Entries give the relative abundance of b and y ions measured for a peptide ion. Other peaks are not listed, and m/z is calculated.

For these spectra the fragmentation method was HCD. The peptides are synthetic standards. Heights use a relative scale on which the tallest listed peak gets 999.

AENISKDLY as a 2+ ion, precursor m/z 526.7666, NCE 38
182.081 701 y1
201.087 999 b2
295.165 76 y2
315.130 562 b3
428.214 67 b4
515.246 33 b5
538.287 290 y4
625.319 649 y5
738.403 115 y6
758.368 246 b7
852.446 74 y7
871.452 36 b8

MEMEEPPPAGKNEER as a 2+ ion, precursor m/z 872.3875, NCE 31
175.119 22 y1
261.090 269 b2
304.162 71 y2
392.131 104 b3
450.730 67 y8(2+)
499.257 212 y9(2+)
521.173 106 b4
547.783 833 y10(2+)
650.216 70 b5
676.826 20 y12(2+)
732.363 27 y6
742.346 73 y13(2+)
806.867 22 y14(2+)
900.453 143 y8
997.506 257 y9
1094.559 999 y10
1223.601 69 y11

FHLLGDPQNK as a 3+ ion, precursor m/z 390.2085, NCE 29
147.113 534 y1
243.637 795 y4(2+)
261.156 396 y2
285.135 999 b2
389.214 87 y3
398.219 756 b3
486.267 799 y4
568.324 128 b5
683.351 225 b6

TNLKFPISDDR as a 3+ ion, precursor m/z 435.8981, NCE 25
175.119 67 y1
203.090 1 y3(2+)
216.098 138 b2
246.606 36 y4(2+)
290.146 283 y2
302.676 11 b5(2+)
329.182 36 b3
351.203 265 b6(2+)
351.674 65 y6(2+)
405.173 83 y3
407.745 7 b7(2+)
425.209 38 y7(2+)
451.261 5 b8(2+)
457.277 39 b4
489.256 77 y8(2+)
492.205 999 y4
545.798 126 y9(2+)
602.820 118 y10(2+)
604.345 229 b5
605.289 84 y5
701.398 82 b6
702.342 208 y6
814.482 11 b7
849.410 120 y7
977.505 7 y8

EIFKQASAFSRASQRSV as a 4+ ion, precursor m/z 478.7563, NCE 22
118.086 22 y1
205.118 4 y2
243.134 34 b2
323.682 5 b5(2+)
346.521 142 y9(3+)
359.200 9 b6(2+)
361.219 4 y3
370.200 61 y10(3+)
399.211 74 y11(3+)
402.228 17 y7(2+)
402.716 11 b7(2+)
422.890 15 y12(3+)
438.235 7 b8(2+)
445.744 313 y8(2+)
446.238 121 b12(3+)
465.576 9 y13(3+)
489.278 5 y4
508.274 254 y14(3+)
519.278 999 y9(2+)
554.797 926 y10(2+)
557.297 659 y15(3+)
594.992 23 y16(3+)
598.313 742 y11(2+)
633.336 6 b11(2+)
633.831 120 y12(2+)
646.356 8 b5
697.860 88 y13(2+)
804.425 6 b7

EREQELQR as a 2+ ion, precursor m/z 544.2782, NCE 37
175.119 999 y1
286.151 350 b2
303.178 197 y2
416.262 367 y3
479.757 627 y7(2+)
545.304 220 y4
672.295 520 b5
673.363 300 y5
785.379 478 b6
802.405 290 y6
913.437 293 b7

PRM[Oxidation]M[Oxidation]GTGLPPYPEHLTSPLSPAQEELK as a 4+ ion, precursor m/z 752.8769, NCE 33
147.113 169 y1
254.161 29 b2
260.197 160 y2
303.130 32 b5(2+)
353.654 48 b6(2+)
382.165 213 b7(2+)
389.239 73 y3
407.719 427 y7(2+)
438.707 188 b8(2+)
451.235 92 y8(2+)
487.233 169 b9(2+)
518.282 140 y4
535.760 60 b10(2+)
556.303 226 y10(2+)
617.291 50 b11(2+)
633.303 36 b17(3+)
646.341 430 y5
650.343 73 y12(2+)
717.378 203 y6
749.395 102 y20(3+)
763.323 508 b7
768.402 49 y21(3+)
775.415 53 y14(2+)
814.430 943 y7
876.407 999 b8
888.462 162 y16(2+)
901.463 555 y8
949.450 52 b17(2+)
1014.547 121 y9
1018.520 200 y18(2+)
1067.047 564 y19(2+)
1111.599 261 y10
1198.631 139 y11
1233.575 68 b11
1299.679 187 y12
1412.763 60 y13

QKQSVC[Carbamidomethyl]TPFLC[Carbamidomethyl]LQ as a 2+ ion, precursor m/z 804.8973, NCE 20
147.076 389 y1
257.161 44 b2
260.160 575 y2
385.219 68 b3
420.191 584 y3
472.251 41 b4
533.275 197 y4
538.763 16 b9(2+)
571.320 152 b5
595.305 63 b10(2+)
675.321 253 b11(2+)
680.344 38 y5
731.350 141 b6
731.863 420 b12(2+)
740.868 35 y12(2+)
777.396 999 y6
832.398 388 b7
878.444 316 y7
929.451 23 b8
1038.475 277 y8
1076.519 128 b9
1137.543 46 y9
1189.603 305 b10
1224.575 49 y10
1349.634 186 b11
1352.634 85 y11
1462.718 122 b12

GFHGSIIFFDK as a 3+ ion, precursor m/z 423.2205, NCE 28
147.113 306 y1
262.140 426 y2
278.642 105 y4(2+)
342.156 90 b3
399.178 51 b4
409.208 433 y3
486.210 158 b5
556.277 999 y4
599.294 632 b6
669.361 174 y5
712.378 130 b7

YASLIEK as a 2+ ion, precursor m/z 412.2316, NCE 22
147.113 35 y1
235.108 344 b2
251.665 1 y4(2+)
276.155 61 y2
295.181 3 y5(2+)
322.140 33 b3
330.700 3 y6(2+)
389.239 70 y3
435.224 7 b4
502.324 51 y4
548.308 10 b5
589.356 999 y5
660.393 561 y6
677.350 2 b6

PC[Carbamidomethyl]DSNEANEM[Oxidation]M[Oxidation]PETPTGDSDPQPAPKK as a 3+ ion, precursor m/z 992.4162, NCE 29
258.091 186 b2
372.261 210 y3
373.118 206 b3
383.235 251 y7(2+)
460.150 109 b4
540.350 411 y5
574.193 160 b5
669.338 515 y13(2+)
703.235 260 b6
719.862 284 y14(2+)
765.462 999 y7
774.272 220 b7
832.910 449 y16(2+)
880.489 77 y8
888.315 122 b8
906.428 82 y17(2+)
967.521 134 y9
979.945 65 y18(2+)
1017.358 166 b9
1101.488 76 y20(2+)
1137.007 94 y21(2+)
1139.569 201 y11
1164.393 121 b10
1240.617 65 y12
1311.429 238 b11
1337.670 842 y13
1359.579 102 y25(2+)
1438.717 205 y14
1638.572 93 b14
1664.813 193 y16